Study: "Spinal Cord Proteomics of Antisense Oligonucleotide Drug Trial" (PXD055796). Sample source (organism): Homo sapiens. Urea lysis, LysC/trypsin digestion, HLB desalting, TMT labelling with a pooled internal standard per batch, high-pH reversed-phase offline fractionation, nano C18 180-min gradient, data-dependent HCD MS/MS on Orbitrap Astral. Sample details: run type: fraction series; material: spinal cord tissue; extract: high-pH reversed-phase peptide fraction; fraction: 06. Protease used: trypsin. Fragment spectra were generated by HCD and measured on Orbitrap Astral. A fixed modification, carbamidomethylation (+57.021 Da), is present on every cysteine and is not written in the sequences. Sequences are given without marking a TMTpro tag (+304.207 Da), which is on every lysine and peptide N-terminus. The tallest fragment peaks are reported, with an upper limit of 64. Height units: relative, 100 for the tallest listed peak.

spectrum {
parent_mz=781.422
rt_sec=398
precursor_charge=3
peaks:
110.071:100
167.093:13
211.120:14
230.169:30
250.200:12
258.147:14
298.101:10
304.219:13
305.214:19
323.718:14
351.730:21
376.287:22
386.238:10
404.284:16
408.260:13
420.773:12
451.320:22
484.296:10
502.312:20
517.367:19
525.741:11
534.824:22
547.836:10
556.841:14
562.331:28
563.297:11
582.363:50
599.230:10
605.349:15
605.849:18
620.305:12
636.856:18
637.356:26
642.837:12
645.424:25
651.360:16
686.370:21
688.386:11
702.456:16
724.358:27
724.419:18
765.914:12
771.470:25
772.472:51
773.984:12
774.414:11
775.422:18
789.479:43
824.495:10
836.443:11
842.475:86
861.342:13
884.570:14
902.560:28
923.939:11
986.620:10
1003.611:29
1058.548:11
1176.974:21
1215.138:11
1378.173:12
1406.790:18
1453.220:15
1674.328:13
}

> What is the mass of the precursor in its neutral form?
Computed: 2341.244 Da. Method: (m/z − 1.00728) × 3.

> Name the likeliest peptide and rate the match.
{"VLQGSITHCAEPYMK": "99%"}

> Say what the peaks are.
451.320 [y1+ +K], 582.363 [y2+ +M], 842.475 [y4+ +PY], 404.284 [b1+ +V], 517.367 [b2+ +L], 645.424 [b3+ +Q], 702.456 [b4+ +G], 789.479 [b5+ +S], 902.560 [b6+ +I], 1003.611 [b7+ +T], 686.370 [b10++ +HCA], 771.470 [b5-H2O+], 562.331 [b8-NH3++], 376.287 [a1+], 775.422 [precursor-H2O+++], 258.147 [int(GSI)], 110.071 [immonium H], 305.214 [tag ion]